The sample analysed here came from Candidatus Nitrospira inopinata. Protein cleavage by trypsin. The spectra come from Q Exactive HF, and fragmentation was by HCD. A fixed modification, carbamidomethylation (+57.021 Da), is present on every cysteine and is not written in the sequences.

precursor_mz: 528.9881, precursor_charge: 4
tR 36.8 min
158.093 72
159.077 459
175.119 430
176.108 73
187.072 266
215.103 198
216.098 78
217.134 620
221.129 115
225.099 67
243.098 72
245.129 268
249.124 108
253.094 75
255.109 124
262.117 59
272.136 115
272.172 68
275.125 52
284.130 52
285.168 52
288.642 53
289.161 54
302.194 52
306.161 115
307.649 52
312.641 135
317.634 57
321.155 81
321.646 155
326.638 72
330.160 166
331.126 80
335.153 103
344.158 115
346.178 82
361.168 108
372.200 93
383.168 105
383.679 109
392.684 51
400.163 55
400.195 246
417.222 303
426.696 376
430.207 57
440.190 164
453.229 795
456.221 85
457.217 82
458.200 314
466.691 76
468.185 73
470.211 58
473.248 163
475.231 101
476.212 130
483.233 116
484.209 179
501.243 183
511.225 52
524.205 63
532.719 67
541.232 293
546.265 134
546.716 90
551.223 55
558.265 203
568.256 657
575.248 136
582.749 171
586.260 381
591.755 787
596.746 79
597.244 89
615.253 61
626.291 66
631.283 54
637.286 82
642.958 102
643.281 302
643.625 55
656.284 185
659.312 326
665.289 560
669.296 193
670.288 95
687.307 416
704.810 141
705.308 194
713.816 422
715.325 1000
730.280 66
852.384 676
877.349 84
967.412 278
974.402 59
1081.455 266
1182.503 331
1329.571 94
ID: GEDRQTPFTNDHFDFMR (prob. 0.99)
Modifications: none; Error: +5.4 ppm; Matched intensity: 77%; Cleavages seen: 14 of 16; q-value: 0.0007; Protein: Putative Iron(III) dicitrate transport protein FecA (NITINOP_1884, A0A0S4KUJ1); Organism: Candidatus Nitrospira; Precursor neutral mass: 2111.923 Da; Order not shown by the fragments: G1-E2, D3-R4
Marked peaks:
158.093 y1-NH3
159.077 a2
175.119 y1
187.072 b2
216.098 internal-TN
217.134 internal-PF-CO
221.129 internal-FT-CO
225.099 internal-DH-CO
245.129 internal-PF
249.124 internal-FT
253.094 internal-DH
272.136 internal-DR
285.168 internal-RQ
306.161 y2
331.126 internal-TND
335.153 b6-H2O^2+
344.158 b6^2+
346.178 internal-TPF
383.679 b7-H2O^2+
392.684 b7^2+
400.163 internal-DHF
400.195 internal-DRQ
426.696 y6^2+
430.207 a4
440.190 b4-H2O
453.229 y3
457.217 b8-H2O^2+
458.200 b4
468.185 internal-TNDH
476.212 y11^3+
484.209 y7^2+
501.243 internal-DRQT
532.719 y8-NH3^2+
541.232 y8^2+
558.265 a5
568.256 y4
575.248 internal-PFTND
582.749 y9-H2O^2+
586.260 b5
591.755 y9^2+
631.283 b11^2+
642.958 y15^3+
656.284 y10-H2O^2+
659.312 a6
665.289 y10^2+
669.296 b6-H2O
687.307 b6
704.810 y11-H2O^2+
705.308 y11-NH3^2+
713.816 y11^2+
715.325 y5
852.384 y6
967.412 y7
1081.455 y8
1182.503 y9
1329.571 y10